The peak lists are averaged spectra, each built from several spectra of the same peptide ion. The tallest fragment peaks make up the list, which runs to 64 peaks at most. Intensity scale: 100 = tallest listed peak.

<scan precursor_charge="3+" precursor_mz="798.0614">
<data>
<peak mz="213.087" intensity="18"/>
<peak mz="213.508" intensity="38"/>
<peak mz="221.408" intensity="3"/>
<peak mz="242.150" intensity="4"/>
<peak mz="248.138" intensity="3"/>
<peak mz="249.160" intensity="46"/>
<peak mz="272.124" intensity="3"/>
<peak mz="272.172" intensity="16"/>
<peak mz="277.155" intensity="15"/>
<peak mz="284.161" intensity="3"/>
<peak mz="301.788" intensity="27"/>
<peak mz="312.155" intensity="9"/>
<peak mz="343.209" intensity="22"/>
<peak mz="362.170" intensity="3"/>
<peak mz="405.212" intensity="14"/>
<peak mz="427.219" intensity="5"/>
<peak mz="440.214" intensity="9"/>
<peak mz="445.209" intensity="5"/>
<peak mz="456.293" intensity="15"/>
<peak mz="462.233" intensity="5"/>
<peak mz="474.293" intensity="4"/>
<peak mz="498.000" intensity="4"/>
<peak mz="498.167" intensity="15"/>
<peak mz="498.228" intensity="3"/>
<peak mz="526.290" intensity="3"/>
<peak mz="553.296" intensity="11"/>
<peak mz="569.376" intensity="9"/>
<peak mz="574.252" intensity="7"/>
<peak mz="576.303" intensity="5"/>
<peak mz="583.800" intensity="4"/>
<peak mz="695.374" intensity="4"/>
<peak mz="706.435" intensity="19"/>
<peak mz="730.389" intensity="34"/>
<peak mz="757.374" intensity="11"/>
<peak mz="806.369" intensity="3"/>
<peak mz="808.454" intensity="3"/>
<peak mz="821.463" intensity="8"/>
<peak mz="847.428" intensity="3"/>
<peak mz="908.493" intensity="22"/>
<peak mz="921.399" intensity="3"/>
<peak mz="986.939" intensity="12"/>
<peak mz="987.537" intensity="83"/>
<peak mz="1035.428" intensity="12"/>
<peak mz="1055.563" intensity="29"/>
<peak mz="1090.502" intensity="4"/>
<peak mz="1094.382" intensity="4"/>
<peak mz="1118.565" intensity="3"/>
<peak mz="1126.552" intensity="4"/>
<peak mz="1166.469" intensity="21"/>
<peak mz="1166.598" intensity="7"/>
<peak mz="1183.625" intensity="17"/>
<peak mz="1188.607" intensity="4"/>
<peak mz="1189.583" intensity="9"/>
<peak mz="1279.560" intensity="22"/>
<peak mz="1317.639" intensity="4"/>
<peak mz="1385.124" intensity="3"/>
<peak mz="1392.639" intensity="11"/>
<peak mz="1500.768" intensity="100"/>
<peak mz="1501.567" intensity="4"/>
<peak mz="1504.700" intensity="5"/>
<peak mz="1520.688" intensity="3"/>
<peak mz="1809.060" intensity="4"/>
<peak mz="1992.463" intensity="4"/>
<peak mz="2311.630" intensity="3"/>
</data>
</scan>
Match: DPESKAPKY(ph)IQFSDHIIAPR
Confidence in the match: 0.55
Not ruled out: DPES(ph)KAPKYIQFSDHIIAPR, probability 0.45
Protein match: Metal-binding protein ZinT (zinT, P76344)
Residues: 153-172
Taxon: Escherichia coli
Assignments for the first candidate:
| m/z | ion |
|---|---|
| 213.087 | b2 |
| 272.172 | y2 |
| 343.209 | y3 |
| 456.293 | y4 |
| 569.376 | y5 |
| 583.800 | y10-NH3^2 |
| 706.435 | y6 |
| 821.463 | y7 |
| 908.493 | y8 |
| 1055.563 | y9 |
| 1166.598 | y10-NH3 |
| 1183.625 | y10 |

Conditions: This sample is of Escherichia coli origin. These are HCD spectra.